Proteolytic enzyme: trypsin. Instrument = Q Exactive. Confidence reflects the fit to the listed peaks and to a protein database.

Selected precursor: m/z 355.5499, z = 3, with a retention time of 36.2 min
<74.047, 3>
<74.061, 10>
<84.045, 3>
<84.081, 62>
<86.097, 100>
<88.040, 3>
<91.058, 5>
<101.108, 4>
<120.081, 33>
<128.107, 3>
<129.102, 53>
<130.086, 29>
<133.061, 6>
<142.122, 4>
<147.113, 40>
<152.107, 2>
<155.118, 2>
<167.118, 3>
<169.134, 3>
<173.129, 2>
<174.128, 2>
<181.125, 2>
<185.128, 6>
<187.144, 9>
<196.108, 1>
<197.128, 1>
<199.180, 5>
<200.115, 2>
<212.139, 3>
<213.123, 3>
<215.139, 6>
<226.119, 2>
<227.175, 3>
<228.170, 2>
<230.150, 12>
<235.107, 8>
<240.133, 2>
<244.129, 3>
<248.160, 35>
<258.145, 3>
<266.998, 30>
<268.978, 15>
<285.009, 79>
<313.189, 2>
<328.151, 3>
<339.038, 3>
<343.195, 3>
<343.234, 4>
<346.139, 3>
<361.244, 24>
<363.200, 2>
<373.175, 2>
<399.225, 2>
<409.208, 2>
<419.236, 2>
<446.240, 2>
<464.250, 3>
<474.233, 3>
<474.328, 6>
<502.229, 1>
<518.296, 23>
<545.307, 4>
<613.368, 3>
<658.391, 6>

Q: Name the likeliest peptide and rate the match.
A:
1. VKDFTLLTK, very high

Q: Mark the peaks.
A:
74.061: y1^2
84.081: K-NH3 immonium
86.097: L/I immonium
88.040: D immonium
101.108: K immonium
120.081: F immonium
129.102: y1-H2O
130.086: y1-NH3
147.113: y1
181.125: y3^2
187.144: int(TL-CO)
197.128: int(TL-H2O)
199.180: int(LL-CO)
215.139: int(TL)
227.175: int(LL)
228.170: b2
230.150: y2-H2O
244.129: int(KD)
248.160: y2
343.195: b3
343.234: y3-H2O
361.244: y3
419.236: y7^2
474.328: y4

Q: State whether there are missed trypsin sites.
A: The chain stayed uncut after K2, which makes 1.

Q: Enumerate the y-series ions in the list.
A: y1, y2, y3, y4 and y7.

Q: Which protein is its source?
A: Lysine--tRNA ligase (lysS, A0A0B6AJP7), residues 131 to 139.